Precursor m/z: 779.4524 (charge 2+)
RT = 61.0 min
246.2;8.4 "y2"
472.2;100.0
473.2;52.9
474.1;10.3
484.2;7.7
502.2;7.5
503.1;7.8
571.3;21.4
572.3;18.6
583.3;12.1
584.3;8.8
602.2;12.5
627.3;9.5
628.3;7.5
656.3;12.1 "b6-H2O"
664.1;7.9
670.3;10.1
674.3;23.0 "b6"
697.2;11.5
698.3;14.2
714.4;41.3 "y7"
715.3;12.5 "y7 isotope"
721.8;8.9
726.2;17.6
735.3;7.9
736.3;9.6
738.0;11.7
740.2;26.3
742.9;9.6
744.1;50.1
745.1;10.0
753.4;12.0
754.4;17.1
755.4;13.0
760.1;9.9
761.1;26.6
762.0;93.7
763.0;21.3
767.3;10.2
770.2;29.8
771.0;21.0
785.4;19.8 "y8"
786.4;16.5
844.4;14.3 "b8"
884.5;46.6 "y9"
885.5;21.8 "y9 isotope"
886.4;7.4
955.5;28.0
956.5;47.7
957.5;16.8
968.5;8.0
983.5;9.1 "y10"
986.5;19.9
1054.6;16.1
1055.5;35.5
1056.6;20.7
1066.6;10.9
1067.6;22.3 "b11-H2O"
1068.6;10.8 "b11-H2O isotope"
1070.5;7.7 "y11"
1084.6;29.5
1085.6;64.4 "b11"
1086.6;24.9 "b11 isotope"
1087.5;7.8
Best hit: FLVQSVVAPSGINVK
Est. probability: 0.99
Mods: none; Molecular formula: C72H120N18O20; Mass error: -1.5 ppm; Matched intensity: 25%; Cleavages seen: 7 of 14; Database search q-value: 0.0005; Residues whose order the peaks leave open: F1-Q4, P9-G11, I12-N13, V14-K15

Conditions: Digestion protease: trypsin. Note that fragmentation was by CID. MS2 resolution: low (0.5 m/z tolerance).